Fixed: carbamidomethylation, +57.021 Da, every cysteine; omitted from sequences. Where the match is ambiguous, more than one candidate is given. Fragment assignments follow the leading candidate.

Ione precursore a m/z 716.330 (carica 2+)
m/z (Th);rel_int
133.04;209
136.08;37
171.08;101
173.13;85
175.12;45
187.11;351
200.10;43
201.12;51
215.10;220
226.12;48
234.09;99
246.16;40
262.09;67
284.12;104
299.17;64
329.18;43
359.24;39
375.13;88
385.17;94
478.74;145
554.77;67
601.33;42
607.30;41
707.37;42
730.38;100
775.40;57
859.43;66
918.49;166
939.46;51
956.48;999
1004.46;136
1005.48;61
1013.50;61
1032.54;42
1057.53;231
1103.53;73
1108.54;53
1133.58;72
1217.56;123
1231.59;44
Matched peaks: C(cam) immonium (133.04) | y1 (175.12) | a2 (187.11) | b2 (215.10) | int(CT-CO) (234.09) | y2 (246.16) | int(CT) (262.09) | y3 (359.24) | b3 (375.13) | y8²⁺ (478.74) | y6 (730.38) | y7 (859.43) | y8-NH3 (939.46) | y8 (956.48) | y9 (1057.53) | y10 (1217.56)
Best hit: DVCTPENQELAR
Probability: 0.99
Explained intensity: 64% | Bond coverage: 8 of 11 | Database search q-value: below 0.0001 | Order taken from the database: D1-V2, N7-E9

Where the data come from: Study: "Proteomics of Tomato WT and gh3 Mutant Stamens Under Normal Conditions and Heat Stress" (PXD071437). Biological source: Solanum lycopersicum. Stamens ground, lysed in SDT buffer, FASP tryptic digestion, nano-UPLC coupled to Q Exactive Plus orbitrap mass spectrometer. Sample details: strain: Micro-Tom; material: stamens from 10 mm floral buds. enzyme=trypsin.